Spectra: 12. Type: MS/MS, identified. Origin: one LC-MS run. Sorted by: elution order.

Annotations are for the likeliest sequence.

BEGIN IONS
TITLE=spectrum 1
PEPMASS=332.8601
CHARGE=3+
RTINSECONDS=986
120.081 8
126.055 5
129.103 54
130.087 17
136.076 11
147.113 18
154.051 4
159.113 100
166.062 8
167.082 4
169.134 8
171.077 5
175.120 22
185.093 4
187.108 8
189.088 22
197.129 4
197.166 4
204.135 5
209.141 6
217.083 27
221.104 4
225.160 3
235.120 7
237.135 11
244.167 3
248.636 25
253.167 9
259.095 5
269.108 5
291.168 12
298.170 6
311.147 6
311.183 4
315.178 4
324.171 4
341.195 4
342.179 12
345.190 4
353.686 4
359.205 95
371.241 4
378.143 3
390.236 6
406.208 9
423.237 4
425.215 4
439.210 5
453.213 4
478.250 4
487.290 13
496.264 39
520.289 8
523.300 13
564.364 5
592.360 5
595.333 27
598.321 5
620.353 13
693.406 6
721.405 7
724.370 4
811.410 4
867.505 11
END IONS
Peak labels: y_1 +K (147.113); y_2 +G (204.135); y_3 +S (291.168); y_4 +V (390.236); y_5 +P (487.290); y_1-H2O (129.103); y_1-NH3 (130.087); y_2-NH3 (187.108); b_2-NH3 (225.160)
First choice: KIMHPVSGK
Certainty: high, 90%
Theoretical neutral mass: 995.5586 Da | Error: -0.2 ppm | From protein: ADP-ribose pyrophosphatase, mitochondrial (NUDT9, Q9BW91) | Precursor neutral mass: 995.558 Da
Probably mixed in: SVSEVHPSR [z=3] - y_1 (175.120); y_3 (359.205); y_4 (496.264); y_5 (595.333); y_7 (811.410)

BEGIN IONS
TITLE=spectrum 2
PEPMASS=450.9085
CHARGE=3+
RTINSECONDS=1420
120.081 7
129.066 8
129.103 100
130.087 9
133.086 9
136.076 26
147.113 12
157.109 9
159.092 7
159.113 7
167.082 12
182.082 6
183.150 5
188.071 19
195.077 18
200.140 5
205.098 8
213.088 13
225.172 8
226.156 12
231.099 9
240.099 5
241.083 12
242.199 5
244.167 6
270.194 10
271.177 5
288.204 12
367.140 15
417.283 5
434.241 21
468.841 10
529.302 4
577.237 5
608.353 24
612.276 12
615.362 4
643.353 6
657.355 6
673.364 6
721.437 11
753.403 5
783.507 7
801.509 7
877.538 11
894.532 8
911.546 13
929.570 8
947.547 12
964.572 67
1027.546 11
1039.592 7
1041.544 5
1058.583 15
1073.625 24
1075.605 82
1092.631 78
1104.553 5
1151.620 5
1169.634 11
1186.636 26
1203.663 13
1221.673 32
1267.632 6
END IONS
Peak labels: y_1 +Y (182.082); y_5 (608.353); y_6 +L (721.437); y_7 +R (877.538); y_8 +S (964.572); y_9 +Q (1092.631); y_10 +E (1221.673); b_9 (1041.544); b_10 +K (1169.634); y_8-NH3 (947.547); y_9-NH3 (1075.605); y_10-H2O (1203.663); b_2-H2O (241.083); b_5-H2O (612.276); a_2 (231.099); RL-CO internal (242.199); RL internal (270.194); imm Y (136.076)
First choice: EEQSRLAARKY
Certainty: very high, 99%
Theoretical neutral mass: 1349.7052 Da | Error: -1.1 ppm | Precursor neutral mass: 1349.704 Da

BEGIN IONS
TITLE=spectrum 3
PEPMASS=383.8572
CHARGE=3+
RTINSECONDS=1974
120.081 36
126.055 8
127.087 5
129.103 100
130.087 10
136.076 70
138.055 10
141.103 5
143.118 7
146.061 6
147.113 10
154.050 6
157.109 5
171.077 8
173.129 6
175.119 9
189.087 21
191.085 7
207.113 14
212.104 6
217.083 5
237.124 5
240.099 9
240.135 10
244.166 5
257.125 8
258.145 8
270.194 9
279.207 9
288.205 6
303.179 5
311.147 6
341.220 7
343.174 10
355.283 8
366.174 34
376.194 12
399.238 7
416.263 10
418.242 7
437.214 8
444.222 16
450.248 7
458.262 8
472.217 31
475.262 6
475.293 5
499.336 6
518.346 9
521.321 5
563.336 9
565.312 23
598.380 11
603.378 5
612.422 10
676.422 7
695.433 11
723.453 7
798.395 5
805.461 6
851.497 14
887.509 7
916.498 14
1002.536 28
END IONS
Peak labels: y_2 +RL (288.205); y_3 +Q (416.263); b_2 +KE (258.145); y_2-H2O (270.194); y_3-NH3 (399.238); b_2-H2O (240.135)
First choice: KEMEDTQRL
Certainty: high, 90%
Theoretical neutral mass: 1148.5496 Da | Error: +0.2 ppm | From protein: SMC5-SMC6 complex localization factor protein 2 (SLF2, Q8IX21) | Precursor neutral mass: 1148.550 Da

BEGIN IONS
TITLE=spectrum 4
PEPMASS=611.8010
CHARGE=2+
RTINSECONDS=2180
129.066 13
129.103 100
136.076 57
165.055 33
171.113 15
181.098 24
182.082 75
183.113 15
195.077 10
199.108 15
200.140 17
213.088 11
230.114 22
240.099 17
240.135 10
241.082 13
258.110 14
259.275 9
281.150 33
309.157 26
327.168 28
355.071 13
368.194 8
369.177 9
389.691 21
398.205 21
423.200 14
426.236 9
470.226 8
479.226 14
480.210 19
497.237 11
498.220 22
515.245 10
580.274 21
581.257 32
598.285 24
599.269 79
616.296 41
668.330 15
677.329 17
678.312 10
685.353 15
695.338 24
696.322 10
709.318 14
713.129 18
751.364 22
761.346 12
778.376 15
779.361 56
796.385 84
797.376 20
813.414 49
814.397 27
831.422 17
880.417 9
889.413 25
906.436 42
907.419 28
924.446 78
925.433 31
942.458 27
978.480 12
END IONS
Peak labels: y_1 +Y (182.082); y_2 +V (281.150); b_2 +QE (258.110); b_4 +KE (515.245); b_5 +T (616.296); b_7 +PT (814.397); b_8 +Q (942.458); b_2-H2O (240.099); b_2-NH3 (241.082); b_3-H2O (368.194); b_3-NH3 (369.177); b_4-H2O (497.237); b_4-NH3 (498.220); b_5-H2O (598.285); b_5-NH3 (599.269); b_6-H2O (695.338); b_6-NH3 (696.322); b_7-H2O (796.385); b_7-NH3 (797.376); b_8-H2O (924.446); b_8-NH3 (925.433); a_2 (230.114); TP-CO internal (171.113); TP-H2O internal (181.098); TP internal (199.108); PTQ-H2O internal (309.157); PTQ internal (327.168); PTQV internal (426.236); imm Y (136.076)
First choice: QEKETPTQVY
Certainty: very high, 99%
Theoretical neutral mass: 1221.5877 Da | Error: -0.2 ppm | From protein: Centrosomal protein of 170 kDa (CEP170, Q5SW79) | Precursor neutral mass: 1221.587 Da

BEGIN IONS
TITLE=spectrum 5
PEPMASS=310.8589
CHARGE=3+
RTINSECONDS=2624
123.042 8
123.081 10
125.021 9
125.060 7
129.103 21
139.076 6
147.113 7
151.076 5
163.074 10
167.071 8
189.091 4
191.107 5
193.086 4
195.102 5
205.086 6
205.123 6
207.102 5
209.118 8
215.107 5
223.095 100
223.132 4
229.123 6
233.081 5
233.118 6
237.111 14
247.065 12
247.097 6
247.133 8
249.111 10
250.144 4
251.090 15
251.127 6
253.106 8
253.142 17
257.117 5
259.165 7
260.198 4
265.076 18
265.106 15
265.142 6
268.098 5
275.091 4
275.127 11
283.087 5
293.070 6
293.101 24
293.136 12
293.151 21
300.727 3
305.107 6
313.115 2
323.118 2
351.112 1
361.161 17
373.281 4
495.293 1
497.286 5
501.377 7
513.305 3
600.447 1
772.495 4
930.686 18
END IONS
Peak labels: y_1 +K (147.113); y_2 +L (260.198); y_3 +L (373.281); y_4 +K (501.377); y_5 +V (600.447); y_5++ (300.727); y_7 +GD (772.495); y_1-H2O (129.103); b_4-H2O (313.115)
First choice: GTGDVKLLK
Certainty: high, 90%
Theoretical neutral mass: 929.5546 Da | Error: +0.3 ppm | From protein: Ran-specific GTPase-activating protein (RANBP1, P43487) | Precursor neutral mass: 929.555 Da

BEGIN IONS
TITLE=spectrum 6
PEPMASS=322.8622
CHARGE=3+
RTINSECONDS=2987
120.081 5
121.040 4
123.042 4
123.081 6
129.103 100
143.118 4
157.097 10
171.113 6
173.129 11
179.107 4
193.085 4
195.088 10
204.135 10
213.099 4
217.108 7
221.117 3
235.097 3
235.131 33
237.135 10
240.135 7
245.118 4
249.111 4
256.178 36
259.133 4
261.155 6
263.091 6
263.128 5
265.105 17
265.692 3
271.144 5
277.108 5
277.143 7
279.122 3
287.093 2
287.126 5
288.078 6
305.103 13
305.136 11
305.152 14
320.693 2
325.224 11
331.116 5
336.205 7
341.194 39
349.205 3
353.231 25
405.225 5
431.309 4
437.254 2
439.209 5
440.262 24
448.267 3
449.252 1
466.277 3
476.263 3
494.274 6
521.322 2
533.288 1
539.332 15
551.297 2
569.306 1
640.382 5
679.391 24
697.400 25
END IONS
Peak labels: y_2 +GK (204.135); y_3 +H (341.194); y_4 +V (440.262); y_5 +V (539.332); y_6 +T (640.382); y_6++ (320.693); y_7 +G (697.400); y_7++ (349.205); b_2 +GV (157.097); y_7-H2O (679.391); a_2 (129.103); LG-CO internal (143.118); LG internal (171.113); HG internal (195.088); VH internal (237.135); VVH internal (336.205); TVVH internal (437.254)
First choice: GVLGTVVHGK
Certainty: very high, 99%
Theoretical neutral mass: 965.5658 Da | Error: -1.1 ppm | From protein: Mitochondrial carrier homolog 2 (MTCH2, Q9Y6C9) | Precursor neutral mass: 965.565 Da

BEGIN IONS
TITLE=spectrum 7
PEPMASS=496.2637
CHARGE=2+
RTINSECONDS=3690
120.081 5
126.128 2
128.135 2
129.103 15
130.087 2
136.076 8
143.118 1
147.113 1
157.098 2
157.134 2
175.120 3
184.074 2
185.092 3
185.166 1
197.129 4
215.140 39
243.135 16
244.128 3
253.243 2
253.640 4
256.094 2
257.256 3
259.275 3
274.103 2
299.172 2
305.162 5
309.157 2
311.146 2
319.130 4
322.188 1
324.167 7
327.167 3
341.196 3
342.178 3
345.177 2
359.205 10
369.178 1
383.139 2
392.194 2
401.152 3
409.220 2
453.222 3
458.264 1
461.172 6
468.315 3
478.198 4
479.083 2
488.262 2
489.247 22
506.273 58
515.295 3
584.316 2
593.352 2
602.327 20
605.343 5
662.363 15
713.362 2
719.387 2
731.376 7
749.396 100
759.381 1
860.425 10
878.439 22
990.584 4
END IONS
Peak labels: y_2 +RF (322.188); y_3 +S (409.220); y_4 +P (506.273); y_4++ (253.640); y_5 +V (605.343); y_6 +G (662.363); y_7 +S (749.396); y_8 +E (878.439); b_2 +LE (243.135); y_2-NH3 (305.162); y_3-NH3 (392.194); y_4-H2O (488.262); y_4-NH3 (489.247); y_8-H2O (860.425); b_4-H2O (369.178); a_2 (215.140); GV-CO internal (129.103); GV internal (157.098); PS internal (185.092); VP internal (197.129); SGV internal (244.128); ESG-H2O internal (256.094); ESG internal (274.103); PSR internal (341.196); imm F (120.081)
First choice: LESGVPSRF
Certainty: very high, 99%
Theoretical neutral mass: 990.5134 Da | Error: -0.6 ppm | Precursor neutral mass: 990.513 Da

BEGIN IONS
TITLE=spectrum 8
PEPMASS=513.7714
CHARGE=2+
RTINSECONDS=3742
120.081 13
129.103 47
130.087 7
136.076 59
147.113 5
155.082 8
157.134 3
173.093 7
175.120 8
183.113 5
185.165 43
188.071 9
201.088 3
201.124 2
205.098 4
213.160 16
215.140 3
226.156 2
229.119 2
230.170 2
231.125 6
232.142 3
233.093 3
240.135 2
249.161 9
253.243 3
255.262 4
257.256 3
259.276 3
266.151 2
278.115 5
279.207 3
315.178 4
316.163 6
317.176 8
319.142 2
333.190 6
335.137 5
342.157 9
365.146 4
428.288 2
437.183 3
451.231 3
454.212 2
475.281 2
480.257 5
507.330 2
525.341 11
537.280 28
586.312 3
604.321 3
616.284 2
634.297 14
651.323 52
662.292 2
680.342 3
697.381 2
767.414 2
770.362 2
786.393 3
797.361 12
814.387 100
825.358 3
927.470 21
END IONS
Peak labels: y_1 +R (175.120); y_2 +G (232.142); y_3 +T (333.190); y_4 +F (480.257); y_5 +G (537.280); y_6 +N (651.323); y_7 +Y (814.387); y_8 +L (927.470); b_2 +VL (213.160); y_3-H2O (315.178); y_3-NH3 (316.163); y_6-NH3 (634.297); y_7-NH3 (797.361); a_2 (185.165); GF internal (205.098); YN internal (278.115); NGF internal (319.142); YNG internal (335.137); imm F (120.081); imm Y (136.076)
First choice: VLYNGFTGR
Certainty: very high, 99%
Theoretical neutral mass: 1025.5294 Da | Error: -1.2 ppm | From protein: DNA-directed RNA polymerase II subunit RPB2 (POLR2B, P30876) | Precursor neutral mass: 1025.528 Da

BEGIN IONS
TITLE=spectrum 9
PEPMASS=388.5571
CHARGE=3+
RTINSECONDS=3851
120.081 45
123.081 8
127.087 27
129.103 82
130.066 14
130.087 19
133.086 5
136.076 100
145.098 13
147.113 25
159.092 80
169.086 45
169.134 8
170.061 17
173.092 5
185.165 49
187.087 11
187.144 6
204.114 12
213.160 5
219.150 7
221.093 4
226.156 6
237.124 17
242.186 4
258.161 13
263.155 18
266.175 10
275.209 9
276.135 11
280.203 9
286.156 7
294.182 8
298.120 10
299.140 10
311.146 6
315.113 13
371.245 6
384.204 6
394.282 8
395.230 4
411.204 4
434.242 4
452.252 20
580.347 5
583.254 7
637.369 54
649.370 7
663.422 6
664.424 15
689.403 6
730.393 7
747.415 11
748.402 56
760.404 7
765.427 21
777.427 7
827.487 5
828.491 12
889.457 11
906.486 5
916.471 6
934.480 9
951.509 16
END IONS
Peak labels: y_1 +K (147.113); y_2 +F (294.182); y_3 +T (395.230); y_4 +G (452.252); y_5 +K (580.347); y_6 +G (637.369); y_7 +Q (765.427); y_8 +W (951.509); b_2 +LV (213.160); y_1-H2O (129.103); y_1-NH3 (130.087); y_4-H2O (434.242); y_7-H2O (747.415); y_7-NH3 (748.402); y_8-NH3 (934.480); a_2 (185.165); a_3 (371.245); VW-CO internal (258.161); VW internal (286.156); imm F (120.081); imm W (159.092)
First choice: LVWQGKGTFK
Certainty: very high, 99%
Theoretical neutral mass: 1162.6499 Da | Error: -0.4 ppm | From protein: Protein mono-ADP-ribosyltransferase PARP14 (PARP14, Q460N5) | Precursor neutral mass: 1162.649 Da

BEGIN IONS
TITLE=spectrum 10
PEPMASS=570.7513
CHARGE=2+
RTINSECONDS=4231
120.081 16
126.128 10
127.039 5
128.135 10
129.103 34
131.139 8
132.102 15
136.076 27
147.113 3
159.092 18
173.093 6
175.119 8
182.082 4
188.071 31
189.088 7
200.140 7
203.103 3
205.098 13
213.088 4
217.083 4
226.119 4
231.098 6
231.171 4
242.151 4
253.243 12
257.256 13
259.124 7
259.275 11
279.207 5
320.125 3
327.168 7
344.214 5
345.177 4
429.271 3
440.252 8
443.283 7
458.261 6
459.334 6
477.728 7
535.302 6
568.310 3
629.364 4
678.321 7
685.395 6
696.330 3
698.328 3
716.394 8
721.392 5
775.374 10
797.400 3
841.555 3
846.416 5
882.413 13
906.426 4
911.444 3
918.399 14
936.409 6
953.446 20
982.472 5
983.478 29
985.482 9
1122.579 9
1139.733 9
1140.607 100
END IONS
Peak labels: y_1 +W (205.098); y_2 +D (320.125); y_7 (882.413); b_8 (936.409); b_8-H2O (918.399); a_2 (231.098); imm Y (136.076); imm W (159.092)
First choice: EESVRGYDW
Certainty: high, 90%
Theoretical neutral mass: 1139.4884 Da | Error: -0.3 ppm | From protein: Carbohydrate sulfotransferase 12 (CHST12, Q9NRB3) | Precursor neutral mass: 1139.488 Da

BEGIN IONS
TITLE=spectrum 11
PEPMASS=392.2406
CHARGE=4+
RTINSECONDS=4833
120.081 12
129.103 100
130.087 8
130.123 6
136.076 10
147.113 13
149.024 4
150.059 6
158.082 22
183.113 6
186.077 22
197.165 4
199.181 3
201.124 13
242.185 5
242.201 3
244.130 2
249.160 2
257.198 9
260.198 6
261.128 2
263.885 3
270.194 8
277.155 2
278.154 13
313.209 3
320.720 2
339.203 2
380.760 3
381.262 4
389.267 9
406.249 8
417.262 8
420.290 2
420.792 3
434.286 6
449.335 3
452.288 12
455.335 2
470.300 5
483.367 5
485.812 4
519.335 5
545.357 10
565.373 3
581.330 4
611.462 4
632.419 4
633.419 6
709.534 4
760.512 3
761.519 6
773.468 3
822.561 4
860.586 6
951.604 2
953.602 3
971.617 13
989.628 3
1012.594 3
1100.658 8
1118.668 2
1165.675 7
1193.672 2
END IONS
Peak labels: y_1 +K (147.113); y_2 +L (260.198); b_2 +RL (270.194); b_3 +F (417.262); b_4 +K (545.357); b_6 +ID (773.468); b_9 +KEY (1193.672); y_1-H2O (129.103); y_1-NH3 (130.087); y_2-H2O (242.185); b_5-H2O++ (320.720); b_8-H2O (1012.594); a_2 (242.201); a_3 (389.267); a_9 (1165.675); imm F (120.081); imm Y (136.076)
First choice: RLFKIDKEYLLK
Certainty: very high, 99%
Theoretical neutral mass: 1564.9341 Da | Error: -0.5 ppm | From protein: Diamine acetyltransferase 1 (SAT1, P21673) | Precursor neutral mass: 1564.933 Da

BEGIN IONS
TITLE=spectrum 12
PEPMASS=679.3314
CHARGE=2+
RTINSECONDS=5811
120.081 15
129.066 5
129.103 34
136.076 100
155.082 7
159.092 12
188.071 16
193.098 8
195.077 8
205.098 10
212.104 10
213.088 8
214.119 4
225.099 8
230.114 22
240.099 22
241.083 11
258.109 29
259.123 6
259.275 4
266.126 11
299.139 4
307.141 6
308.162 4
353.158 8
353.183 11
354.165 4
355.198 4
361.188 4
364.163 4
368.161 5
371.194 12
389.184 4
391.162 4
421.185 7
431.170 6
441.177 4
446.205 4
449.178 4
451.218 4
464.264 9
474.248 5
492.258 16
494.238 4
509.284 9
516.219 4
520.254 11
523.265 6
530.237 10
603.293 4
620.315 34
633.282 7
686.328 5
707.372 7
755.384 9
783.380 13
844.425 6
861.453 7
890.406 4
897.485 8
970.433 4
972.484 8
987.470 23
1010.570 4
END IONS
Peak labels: y_1 +W (205.098); y_2 +Y (368.161); y_4 +HQ (633.282); y_8 (987.470); y_8++ (494.238); b_2 +QE (258.109); b_3 +L (371.194); b_2-H2O (240.099); b_2-NH3 (241.083); b_3-H2O (353.183); b_3-NH3 (354.165); b_4-NH3 (451.218); b_7-H2O (707.372); b_9-H2O (972.484); a_2 (230.114); PG internal (155.082); SH internal (225.099); HQ internal (266.126); SHQ internal (353.158); PGLS internal (355.198); PGLSH internal (492.258); SHQY internal (516.219); PGLSHQ internal (620.315); imm Y (136.076); imm W (159.092)
First choice: QELPGLSHQYW
Certainty: very high, 99%
Theoretical neutral mass: 1356.6463 Da | Error: +1.5 ppm | From protein: DNA repair nuclease/redox regulator APEX1 (APEX1, P27695) | Precursor neutral mass: 1356.648 Da

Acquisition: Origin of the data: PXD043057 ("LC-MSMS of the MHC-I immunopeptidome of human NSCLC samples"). The sample material stems from Homo sapiens. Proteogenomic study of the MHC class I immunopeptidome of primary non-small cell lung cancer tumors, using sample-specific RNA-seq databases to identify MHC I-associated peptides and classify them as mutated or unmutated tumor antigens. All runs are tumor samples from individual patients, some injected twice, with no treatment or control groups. Experimental condition: material: lung tumor tissue; clinical group: non-small cell lung carcinoma; extract: MHC class I immunoprecipitation (W6/32), eluted peptides. No enzymatic digestion preceded the measurement of these peptides. Tandem mass spectra were obtained on orbitrap.